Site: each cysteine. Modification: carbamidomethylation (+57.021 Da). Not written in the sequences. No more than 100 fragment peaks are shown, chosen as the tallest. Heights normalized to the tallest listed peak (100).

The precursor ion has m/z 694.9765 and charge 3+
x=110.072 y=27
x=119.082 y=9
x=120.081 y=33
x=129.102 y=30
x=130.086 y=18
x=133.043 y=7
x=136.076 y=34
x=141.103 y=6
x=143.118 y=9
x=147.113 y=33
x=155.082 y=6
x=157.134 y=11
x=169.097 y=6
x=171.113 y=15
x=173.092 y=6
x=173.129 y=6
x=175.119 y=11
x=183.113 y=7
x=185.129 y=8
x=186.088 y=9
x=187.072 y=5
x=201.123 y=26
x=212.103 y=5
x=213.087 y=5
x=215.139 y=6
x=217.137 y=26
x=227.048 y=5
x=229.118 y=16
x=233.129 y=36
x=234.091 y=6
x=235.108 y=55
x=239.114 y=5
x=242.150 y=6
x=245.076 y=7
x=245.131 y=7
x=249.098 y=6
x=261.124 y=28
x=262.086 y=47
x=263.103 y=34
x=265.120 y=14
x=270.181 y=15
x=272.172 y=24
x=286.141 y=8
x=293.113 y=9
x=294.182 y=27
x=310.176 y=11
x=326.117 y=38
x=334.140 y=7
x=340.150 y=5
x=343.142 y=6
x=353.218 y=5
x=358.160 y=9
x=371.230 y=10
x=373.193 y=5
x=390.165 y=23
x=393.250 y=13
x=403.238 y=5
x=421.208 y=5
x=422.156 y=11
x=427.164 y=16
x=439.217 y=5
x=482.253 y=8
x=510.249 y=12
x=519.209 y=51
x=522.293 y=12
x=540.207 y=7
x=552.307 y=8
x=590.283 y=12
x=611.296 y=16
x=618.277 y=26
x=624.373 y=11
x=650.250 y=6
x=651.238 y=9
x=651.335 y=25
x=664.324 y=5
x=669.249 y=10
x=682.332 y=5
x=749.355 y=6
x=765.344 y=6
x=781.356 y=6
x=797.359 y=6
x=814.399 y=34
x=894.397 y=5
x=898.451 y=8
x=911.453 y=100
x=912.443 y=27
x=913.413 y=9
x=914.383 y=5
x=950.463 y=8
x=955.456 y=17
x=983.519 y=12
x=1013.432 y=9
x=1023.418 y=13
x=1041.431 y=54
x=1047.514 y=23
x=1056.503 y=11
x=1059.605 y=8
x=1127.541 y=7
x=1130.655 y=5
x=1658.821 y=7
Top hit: MIQHTADDEMPYEEVFK
Certainty: 0.99
Modifications: none
Molecular formula: C91H135N21O31S2
Precursor mass error: +0.1 ppm
Bonds covered: 14 of 16
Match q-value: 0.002
Source protein: Uncharacterized protein LOC118279006 (LOC118279006, A0A9R0F3W3)
Position in protein: 551-567
Organism: Spodoptera frugiperda
Observed mass: 2081.908 Da
Residues whose order the peaks leave open: M1-I2, D8-E9
Identified fragments: 147.113 y1; 294.182 y2; 393.250 y3; 522.293 y4; 651.335 y5; 814.399 y6; 911.453 y7; 245.131 b2; 373.193 b3; 510.249 b4; 611.296 b5; 682.332 b6; 797.359 b7; 1041.431 b9; 129.102 y1-H2O; 130.086 y1-NH3; 664.324 b6-H2O; 1023.418 b9-H2O; 217.137 a2; 482.253 a4; 1013.432 a9; 340.150 int EEV-H2O; 358.160 int EEV; 390.165 int PYE; 422.156 int YEE; 519.209 int PYEE; 618.277 int PYEEV; 765.344 int PYEEVF; 110.072 immonium H; 120.081 immonium F; 136.076 immonium Y

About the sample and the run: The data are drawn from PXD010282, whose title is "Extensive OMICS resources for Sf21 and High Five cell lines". Species in the dataset: Spodoptera frugiperda and Trichoplusia ni. The sample: strain: Sf21; material: cells; extract: tryptic peptides, high pH reversed-phase prefractionated; method: MaxQuant Andromeda peak list, HCD FTMS. Proteolytic enzyme: trypsin. Note that fragments of known charge are reported as if singly charged.